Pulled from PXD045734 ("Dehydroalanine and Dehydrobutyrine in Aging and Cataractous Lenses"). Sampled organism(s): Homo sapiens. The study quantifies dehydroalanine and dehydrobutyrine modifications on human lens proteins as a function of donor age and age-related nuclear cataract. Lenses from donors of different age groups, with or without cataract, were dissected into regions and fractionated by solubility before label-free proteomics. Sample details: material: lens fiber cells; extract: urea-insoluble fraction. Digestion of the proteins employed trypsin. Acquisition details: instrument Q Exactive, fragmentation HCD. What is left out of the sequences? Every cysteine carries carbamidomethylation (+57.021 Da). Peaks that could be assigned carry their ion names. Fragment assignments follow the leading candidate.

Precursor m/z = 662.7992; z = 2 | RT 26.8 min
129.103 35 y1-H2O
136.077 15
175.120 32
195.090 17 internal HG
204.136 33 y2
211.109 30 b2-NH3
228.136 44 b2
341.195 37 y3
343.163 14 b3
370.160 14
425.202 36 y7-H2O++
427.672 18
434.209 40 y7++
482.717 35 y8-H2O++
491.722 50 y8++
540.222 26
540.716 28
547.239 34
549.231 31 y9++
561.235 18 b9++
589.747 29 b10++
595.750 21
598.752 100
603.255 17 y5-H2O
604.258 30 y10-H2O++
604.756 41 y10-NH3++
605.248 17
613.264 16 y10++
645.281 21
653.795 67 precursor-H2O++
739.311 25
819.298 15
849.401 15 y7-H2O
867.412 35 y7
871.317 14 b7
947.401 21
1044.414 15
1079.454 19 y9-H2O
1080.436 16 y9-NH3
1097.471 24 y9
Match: VQDDFVEIHGK with a calcium ion in place of two protons (+37.947 Da) (unlocalised)
Posterior probability: 90%
From protein: Alpha-crystallin A chain (CRYAA, P02489)
Position in protein: 89-99
Measured neutral mass: 1323.584 Da